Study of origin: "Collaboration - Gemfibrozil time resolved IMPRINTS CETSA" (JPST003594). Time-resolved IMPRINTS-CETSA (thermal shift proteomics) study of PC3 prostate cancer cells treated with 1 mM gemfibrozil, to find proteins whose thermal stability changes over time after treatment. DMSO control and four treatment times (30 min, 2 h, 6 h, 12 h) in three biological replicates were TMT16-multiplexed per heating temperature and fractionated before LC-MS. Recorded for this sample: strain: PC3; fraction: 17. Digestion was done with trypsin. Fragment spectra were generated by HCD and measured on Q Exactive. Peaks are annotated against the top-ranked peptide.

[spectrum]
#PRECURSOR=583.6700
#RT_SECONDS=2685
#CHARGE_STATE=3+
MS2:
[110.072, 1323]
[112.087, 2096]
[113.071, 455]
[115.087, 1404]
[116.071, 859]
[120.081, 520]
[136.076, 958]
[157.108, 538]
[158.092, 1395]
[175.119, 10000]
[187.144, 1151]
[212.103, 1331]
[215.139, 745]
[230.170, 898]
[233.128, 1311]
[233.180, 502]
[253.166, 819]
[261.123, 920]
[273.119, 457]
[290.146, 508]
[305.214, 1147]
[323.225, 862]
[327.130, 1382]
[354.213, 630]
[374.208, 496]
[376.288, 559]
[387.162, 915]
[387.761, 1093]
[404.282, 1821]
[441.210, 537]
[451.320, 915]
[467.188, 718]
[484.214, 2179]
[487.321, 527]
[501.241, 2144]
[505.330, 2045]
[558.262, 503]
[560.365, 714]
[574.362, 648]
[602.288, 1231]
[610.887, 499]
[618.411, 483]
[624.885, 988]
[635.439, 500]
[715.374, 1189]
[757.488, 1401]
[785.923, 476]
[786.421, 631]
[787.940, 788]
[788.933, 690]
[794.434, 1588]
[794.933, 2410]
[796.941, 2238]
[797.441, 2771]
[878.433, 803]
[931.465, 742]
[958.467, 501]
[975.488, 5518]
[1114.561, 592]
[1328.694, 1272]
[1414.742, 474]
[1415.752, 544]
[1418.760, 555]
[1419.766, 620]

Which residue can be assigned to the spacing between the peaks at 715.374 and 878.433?
They sit 163.059 apart, and that matches tyrosine (Y) (residue mass 163.063).

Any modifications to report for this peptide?
Yes, the peptide bears a TMTpro tag on the N-terminus.

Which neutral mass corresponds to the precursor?
1747.988 Da, which is the difference m/z − 1.00728 multiplied by 3.

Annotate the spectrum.
R-NH3 immonium at 112.09; Y immonium at 136.08; y1-H2O at 157.11; y1-NH3 at 158.09; y1 at 175.12; internal TL-CO at 187.14; internal PN at 212.10; internal TL at 215.14; internal PY-CO at 233.13; internal PY at 261.12; y2-NH3 at 273.12; y2 at 290.15; intact tag at 305.21; internal PND at 327.13; internal PYL at 374.21; a1 at 376.29; y3-NH3 at 387.16; b4^2 at 387.76; b1 at 404.28; y4-NH3 at 484.21; b2-H2O at 487.32; y4 at 501.24; b2 at 505.33; b7^2 at 574.36; y5 at 602.29; b3 at 618.41; b8^2 at 624.89; y6 at 715.37; b4-NH3 at 757.49; b11^2 at 787.94; y7 at 878.43; y8-NH3 at 958.47; y8 at 975.49; y9-NH3 at 1114.56; y11-NH3 at 1328.69

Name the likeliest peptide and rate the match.
[TMTpro]-VTLRPYLTPNDR
Match probability: 0.99

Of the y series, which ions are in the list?
y1, y2, y4, y5, y6, y7 and y8.

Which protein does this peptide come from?
Aminopeptidase N (ANPEP, P15144), residues 87 to 98.

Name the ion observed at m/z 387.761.
The annotation at m/z 387.761 is b4^2, which stands for the first 4 residues (VTLR), charge 2+.

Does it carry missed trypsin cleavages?
No missed cleavages.